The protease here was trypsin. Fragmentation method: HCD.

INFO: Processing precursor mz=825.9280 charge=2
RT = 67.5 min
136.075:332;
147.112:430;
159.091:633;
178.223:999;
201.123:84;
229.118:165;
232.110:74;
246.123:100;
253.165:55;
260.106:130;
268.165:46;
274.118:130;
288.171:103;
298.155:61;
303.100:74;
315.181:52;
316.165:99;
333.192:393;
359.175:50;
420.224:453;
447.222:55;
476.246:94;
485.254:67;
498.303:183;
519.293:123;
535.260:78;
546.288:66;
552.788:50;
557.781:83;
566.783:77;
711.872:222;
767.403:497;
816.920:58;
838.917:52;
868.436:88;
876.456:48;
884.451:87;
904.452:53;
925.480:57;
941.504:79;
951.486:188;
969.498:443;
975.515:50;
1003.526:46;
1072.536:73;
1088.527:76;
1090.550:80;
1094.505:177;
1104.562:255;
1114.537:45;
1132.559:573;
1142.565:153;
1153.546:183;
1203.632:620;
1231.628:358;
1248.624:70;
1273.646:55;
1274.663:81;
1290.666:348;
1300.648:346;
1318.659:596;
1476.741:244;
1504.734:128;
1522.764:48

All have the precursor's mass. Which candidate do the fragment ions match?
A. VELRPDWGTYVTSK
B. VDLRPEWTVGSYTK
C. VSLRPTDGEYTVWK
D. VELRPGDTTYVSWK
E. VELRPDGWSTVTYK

Choose D, VELRPGDTTYVSWK. Ion matches (b and y): 6 for A, 2 for B, 4 for C, 17 for D and 8 for E.

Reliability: 0.99
Peaks accounted for:
- y1, 147.112
- y2, 333.192
- y3, 420.224
- y4, 519.293
- y7, 884.451
- y10, 1153.546
- y12^2, 711.872
- b2, 229.118
- b4, 498.303
- b7, 767.403
- b9, 969.498
- b9^2, 485.254
- b10, 1132.559
- b10^2, 566.783
- b11, 1231.628
- b12, 1318.659
- b13, 1504.734
- y2-H2O, 315.181
- y2-NH3, 316.165
- b9-H2O, 951.486
- b9-H2O^2, 476.246
- b10-H2O^2, 557.781
- b12-H2O, 1300.648
- a2, 201.123
- a9, 941.504
- a10, 1104.562
- a11, 1203.632
- a12, 1290.666
- a13, 1476.741
- parent-H2O^2, 816.920
- int. SW-CO, 246.123
- int. SW, 274.118
- imm Y, 136.075
- imm W, 159.091